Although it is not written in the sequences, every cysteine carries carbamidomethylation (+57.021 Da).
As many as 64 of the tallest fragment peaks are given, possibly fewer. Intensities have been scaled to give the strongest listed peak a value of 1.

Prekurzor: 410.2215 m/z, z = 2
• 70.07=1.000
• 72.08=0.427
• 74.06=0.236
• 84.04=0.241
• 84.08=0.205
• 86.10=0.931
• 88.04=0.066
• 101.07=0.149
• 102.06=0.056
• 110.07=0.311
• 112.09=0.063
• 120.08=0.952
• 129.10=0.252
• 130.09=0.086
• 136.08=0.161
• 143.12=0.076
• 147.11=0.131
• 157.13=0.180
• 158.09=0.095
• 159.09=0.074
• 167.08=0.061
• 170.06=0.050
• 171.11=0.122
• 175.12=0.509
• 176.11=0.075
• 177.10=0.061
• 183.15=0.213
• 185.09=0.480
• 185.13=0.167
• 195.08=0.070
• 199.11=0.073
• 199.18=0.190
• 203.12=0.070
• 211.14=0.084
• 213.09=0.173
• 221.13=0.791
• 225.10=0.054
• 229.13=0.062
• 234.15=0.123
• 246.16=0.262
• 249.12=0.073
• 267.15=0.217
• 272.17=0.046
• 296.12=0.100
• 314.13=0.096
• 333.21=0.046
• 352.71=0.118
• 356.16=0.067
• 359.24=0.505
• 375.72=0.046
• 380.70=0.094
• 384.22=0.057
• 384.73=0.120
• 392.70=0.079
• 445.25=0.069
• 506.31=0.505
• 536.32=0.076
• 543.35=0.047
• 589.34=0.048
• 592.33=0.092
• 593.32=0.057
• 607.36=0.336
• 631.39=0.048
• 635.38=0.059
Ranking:
1. DPTFLAR (confidence 0.99)
Modifications: none
Calculated monoisotopic mass: 818.4287 Da
Error: -0.3 ppm
Cleavages seen: 6 of 6
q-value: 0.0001
Protein's organism: Frankia alni
Residues whose order the peaks leave open: none
Identified fragments:
• 70.07=1.000 [P immonium]
• 72.08=0.427 [?]
• 74.06=0.236 [T immonium]
• 84.04=0.241 [?]
• 84.08=0.205 [?]
• 86.10=0.931 [L/I immonium]
• 88.04=0.066 [a1]
• 101.07=0.149 [?]
• 102.06=0.056 [?]
• 110.07=0.311 [?]
• 112.09=0.063 [R-NH3 immonium]
• 120.08=0.952 [F immonium]
• 129.10=0.252 [?]
• 130.09=0.086 [?]
• 136.08=0.161 [?]
• 143.12=0.076 [?]
• 147.11=0.131 [?]
• 157.13=0.180 [int. LA-CO]
• 158.09=0.095 [y1-NH3]
• 159.09=0.074 [?]
• 167.08=0.061 [?]
• 170.06=0.050 [?]
• 171.11=0.122 [int. PT-CO]
• 175.12=0.509 [y1]
• 176.11=0.075 [?]
• 177.10=0.061 [?]
• 183.15=0.213 [?]
• 185.09=0.480 [a2]
• 185.13=0.167 [int. LA]
• 195.08=0.070 [b2-H2O]
• 199.11=0.073 [int. PT]
• 199.18=0.190 [?]
• 203.12=0.070 [?]
• 211.14=0.084 [?]
• 213.09=0.173 [b2]
• 221.13=0.791 [int. TF-CO]
• 225.10=0.054 [?]
• 229.13=0.062 [y2-NH3]
• 234.15=0.123 [?]
• 246.16=0.262 [y2]
• 249.12=0.073 [int. TF]
• 267.15=0.217 [?]
• 272.17=0.046 [?]
• 296.12=0.100 [b3-H2O]
• 314.13=0.096 [b3]
• 333.21=0.046 [?]
• 352.71=0.118 [y6²⁺]
• 356.16=0.067 [?]
• 359.24=0.505 [y3]
• 375.72=0.046 [?]
• 380.70=0.094 [?]
• 384.22=0.057 [?]
• 384.73=0.120 [?]
• 392.70=0.079 [?]
• 445.25=0.069 [?]
• 506.31=0.505 [y4]
• 536.32=0.076 [?]
• 543.35=0.047 [?]
• 589.34=0.048 [y5-H2O]
• 592.33=0.092 [?]
• 593.32=0.057 [?]
• 607.36=0.336 [y5]
• 631.39=0.048 [?]
• 635.38=0.059 [?]

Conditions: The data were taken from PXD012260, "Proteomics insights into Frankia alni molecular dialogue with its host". The sample under study is from Frankia alni ACN14a. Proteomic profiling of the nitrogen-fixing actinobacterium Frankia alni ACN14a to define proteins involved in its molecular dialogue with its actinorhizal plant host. Recorded for this sample: strain: ACN14a. The peptides result from digestion with trypsin. MS used: Q Exactive.